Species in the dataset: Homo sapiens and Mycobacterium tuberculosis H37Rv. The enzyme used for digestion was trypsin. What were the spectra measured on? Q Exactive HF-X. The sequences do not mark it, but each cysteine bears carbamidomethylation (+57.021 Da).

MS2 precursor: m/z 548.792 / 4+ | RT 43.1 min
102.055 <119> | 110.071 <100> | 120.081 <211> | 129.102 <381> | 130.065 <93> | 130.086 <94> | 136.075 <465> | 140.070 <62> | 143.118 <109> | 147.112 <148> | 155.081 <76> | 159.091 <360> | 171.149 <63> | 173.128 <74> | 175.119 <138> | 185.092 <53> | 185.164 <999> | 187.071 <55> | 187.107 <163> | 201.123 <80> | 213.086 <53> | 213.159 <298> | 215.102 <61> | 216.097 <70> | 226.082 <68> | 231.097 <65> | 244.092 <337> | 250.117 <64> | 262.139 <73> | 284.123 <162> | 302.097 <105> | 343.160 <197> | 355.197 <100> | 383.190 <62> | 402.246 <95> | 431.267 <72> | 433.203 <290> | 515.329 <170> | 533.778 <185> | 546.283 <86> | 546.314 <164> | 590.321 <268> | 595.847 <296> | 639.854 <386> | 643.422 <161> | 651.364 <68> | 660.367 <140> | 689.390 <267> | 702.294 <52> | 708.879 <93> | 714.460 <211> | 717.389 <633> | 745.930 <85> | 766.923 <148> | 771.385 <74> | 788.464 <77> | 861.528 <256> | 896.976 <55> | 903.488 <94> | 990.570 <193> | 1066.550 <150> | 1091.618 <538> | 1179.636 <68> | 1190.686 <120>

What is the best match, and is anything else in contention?
ETAVDGELVVLYDVKREEK
Confidence: 0.99

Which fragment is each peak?
136.075 (immonium Y); 639.854 (y10^2); 129.102 (y1-H2O); 590.321 (y9^2); 689.390 (y5); 343.160 (AVDG internal); 533.778 (y8^2); 284.123 (b3-H2O); 1066.550 (y8); 147.112 (y1); 102.055 (a1); 302.097 (DGE internal); 130.086 (y1-NH3); 903.488 (y7); 745.930 (y12^2); 788.464 (y6); 1179.636 (y9); 231.097 (b2); 383.190 (b4-H2O); 213.086 (b2-H2O); 702.294 (b7)